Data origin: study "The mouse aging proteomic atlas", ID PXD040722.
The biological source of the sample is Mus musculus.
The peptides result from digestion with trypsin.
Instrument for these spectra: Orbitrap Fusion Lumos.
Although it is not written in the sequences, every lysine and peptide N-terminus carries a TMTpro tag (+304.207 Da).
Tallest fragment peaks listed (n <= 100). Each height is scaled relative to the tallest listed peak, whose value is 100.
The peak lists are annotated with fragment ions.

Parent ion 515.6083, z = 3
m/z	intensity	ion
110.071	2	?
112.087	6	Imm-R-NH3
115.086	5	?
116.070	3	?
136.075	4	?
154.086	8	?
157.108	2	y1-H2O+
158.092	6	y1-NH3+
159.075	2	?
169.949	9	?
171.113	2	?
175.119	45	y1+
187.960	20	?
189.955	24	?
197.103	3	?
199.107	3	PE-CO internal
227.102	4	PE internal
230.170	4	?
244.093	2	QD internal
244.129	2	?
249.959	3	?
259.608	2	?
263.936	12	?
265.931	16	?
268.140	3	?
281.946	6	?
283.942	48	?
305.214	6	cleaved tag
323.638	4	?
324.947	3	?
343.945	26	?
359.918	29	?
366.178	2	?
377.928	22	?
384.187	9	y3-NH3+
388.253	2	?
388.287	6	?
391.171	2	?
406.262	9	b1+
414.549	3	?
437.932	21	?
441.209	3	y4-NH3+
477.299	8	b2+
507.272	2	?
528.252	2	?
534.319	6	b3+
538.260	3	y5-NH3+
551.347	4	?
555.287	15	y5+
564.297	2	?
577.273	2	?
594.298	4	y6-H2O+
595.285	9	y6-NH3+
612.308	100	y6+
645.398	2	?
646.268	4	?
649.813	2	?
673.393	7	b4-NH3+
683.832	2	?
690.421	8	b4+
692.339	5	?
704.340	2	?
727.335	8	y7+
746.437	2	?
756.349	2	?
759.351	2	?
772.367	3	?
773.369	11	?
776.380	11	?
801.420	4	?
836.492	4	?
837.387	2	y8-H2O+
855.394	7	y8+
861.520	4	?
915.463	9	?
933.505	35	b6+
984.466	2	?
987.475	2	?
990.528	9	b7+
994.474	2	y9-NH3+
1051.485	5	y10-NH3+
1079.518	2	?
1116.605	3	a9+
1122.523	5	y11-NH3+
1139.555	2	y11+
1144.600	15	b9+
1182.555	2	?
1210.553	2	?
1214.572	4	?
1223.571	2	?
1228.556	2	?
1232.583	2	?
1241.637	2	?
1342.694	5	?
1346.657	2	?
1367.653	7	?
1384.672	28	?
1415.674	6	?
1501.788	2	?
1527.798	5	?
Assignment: TAGRQDGPGPER (prob. 0.99)
Elemental formula: C57[13C]7H106N20[15N]2O22; Monoisotopic mass: 1543.8028 Da; Explained intensity: 43%; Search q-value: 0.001; Protein match: Myogenesis-regulating glycosidase (Myorg, Q69ZQ1); Position in protein: 562-573; Precursor neutral mass: 1543.803 Da; Order not fixed by the main ion series: P8-G9, P10-E11